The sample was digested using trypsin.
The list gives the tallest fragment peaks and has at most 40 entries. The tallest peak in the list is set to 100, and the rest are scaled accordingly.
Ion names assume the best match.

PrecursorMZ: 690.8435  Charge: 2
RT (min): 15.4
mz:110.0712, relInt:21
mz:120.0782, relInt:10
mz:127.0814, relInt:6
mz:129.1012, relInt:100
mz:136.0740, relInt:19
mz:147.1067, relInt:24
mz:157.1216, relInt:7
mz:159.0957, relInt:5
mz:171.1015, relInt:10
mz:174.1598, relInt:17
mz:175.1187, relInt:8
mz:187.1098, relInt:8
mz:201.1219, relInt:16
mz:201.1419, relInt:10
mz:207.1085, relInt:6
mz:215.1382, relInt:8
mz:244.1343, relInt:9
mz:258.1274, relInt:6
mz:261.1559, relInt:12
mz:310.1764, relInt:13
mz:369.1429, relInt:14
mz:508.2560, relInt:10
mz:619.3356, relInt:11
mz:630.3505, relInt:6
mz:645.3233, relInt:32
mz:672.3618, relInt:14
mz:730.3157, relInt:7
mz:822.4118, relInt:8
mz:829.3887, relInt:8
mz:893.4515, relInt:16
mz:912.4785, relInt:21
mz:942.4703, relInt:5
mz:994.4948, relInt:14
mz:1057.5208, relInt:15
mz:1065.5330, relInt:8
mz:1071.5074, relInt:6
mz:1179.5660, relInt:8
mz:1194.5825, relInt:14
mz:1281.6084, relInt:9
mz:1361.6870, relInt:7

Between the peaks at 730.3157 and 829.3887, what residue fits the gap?
Difference 99.0730, in line with valine (V) (residue mass 99.0684).

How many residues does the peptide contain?
It has 11 residues.

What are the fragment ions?
310.1764 y2 +YK, 1057.5208 y8, 1194.5825 y9 +H, 1281.6084 y10 +S, 187.1098 b2 +VS, 730.3157 b6, 829.3887 b7 +V, 942.4703 b8 +L, 1071.5074 b9 +E, 129.1012 y1-H2O, 110.0712 imm. H, 136.0740 imm. Y

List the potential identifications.
1) VSHYQDVLEYK [near certain, 99%]